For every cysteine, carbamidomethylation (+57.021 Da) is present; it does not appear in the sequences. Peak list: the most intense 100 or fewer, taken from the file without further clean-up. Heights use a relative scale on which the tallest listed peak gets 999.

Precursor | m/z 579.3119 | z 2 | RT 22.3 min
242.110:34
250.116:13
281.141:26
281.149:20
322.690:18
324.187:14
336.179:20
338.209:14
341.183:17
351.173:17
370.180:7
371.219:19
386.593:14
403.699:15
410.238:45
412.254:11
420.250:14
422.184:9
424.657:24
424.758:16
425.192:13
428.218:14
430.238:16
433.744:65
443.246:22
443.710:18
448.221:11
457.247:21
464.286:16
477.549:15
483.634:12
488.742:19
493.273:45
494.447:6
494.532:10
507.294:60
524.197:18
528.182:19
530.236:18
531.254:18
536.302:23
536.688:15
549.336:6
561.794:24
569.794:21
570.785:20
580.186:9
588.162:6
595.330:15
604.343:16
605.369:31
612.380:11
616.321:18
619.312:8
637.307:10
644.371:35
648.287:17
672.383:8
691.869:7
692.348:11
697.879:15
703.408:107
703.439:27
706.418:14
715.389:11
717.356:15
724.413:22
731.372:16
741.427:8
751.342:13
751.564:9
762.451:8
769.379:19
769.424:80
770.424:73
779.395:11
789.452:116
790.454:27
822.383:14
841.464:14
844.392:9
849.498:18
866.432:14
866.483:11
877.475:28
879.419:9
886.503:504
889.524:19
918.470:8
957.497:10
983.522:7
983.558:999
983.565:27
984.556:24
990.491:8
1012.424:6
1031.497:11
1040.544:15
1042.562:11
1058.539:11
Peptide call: SSPPPSKPVYV
Confidence: 0.99
Modified residues: none
Chemical formula: C54H84N12O16
Calculated mass: 1156.6128 Da
Explained intensity: 56%
Taxon: Caulobacter vibrioides
Measured neutral mass: 1156.609 Da
Cleavage: one end was not made by the enzyme
Marked peaks: y2 at 281.15, y5 at 605.37, y7 at 789.45, y8 at 886.50, y9 at 983.56, b7++ at 341.18, b9 at 877.48, b10 at 1040.54, b5-H2O at 448.22, b9-H2O++ at 430.24, int. PPSK at 410.24, int. SKPV at 412.25, int. PPPSK at 507.29, int. PPPSKP at 604.34, y7 13C at 790.45, y9 13C at 984.56

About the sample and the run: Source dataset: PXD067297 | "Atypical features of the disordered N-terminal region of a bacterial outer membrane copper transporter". The specimen is from Caulobacter vibrioides NA1000. Experimental condition: strain: NA1000; medium: PYE. The digest was prepared with trypsin. Acquisition instrument: timsTOF Pro.